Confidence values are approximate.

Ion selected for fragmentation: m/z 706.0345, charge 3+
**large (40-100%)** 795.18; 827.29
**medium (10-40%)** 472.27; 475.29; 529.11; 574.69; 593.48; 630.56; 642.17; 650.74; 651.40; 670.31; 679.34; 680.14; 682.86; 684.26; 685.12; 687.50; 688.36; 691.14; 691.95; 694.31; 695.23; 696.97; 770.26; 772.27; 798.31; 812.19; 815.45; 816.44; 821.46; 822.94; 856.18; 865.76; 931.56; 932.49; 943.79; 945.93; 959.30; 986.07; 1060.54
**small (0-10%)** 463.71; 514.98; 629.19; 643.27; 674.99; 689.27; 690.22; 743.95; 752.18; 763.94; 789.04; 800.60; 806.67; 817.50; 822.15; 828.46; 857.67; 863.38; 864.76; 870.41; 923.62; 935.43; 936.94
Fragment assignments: 472.27 = b8(2+), 475.29 = y4, 529.11 = b9(2+), 593.48 = b10(2+), 687.50 = y6, 743.95 = y12(2+), 815.45 = b7, 816.44 = y7, 817.50 = y7+i, 821.46 = b14(2+), 865.76 = y14(2+), 931.56 = y8, 932.49 = y8+i, 1060.54 = y9
Matches:
#1 AAEDRSK[Carbamidomethyl]QLEDELVSLQK	low
#2 [Carbamidomethyl]-AAEDRSKQLEDELVSLQK	very low
The fragments leave the site open.
Observed mass: 2115.082 Da

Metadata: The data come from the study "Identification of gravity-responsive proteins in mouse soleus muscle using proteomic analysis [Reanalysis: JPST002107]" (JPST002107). Derived from Mus musculus. Soleus muscle proteins, apparently split into soluble and insoluble fractions, tryptic digestion, LC-MS/MS data-dependent acquisition on LTQ Orbitrap Elite; Mascot search against UniProt, 1% FDR; label-free quantification in Progenesis. Digest: trypsin. Spectra were acquired on LTQ Orbitrap Elite. Low-resolution MS/MS; allow 0.5 m/z on fragment masses.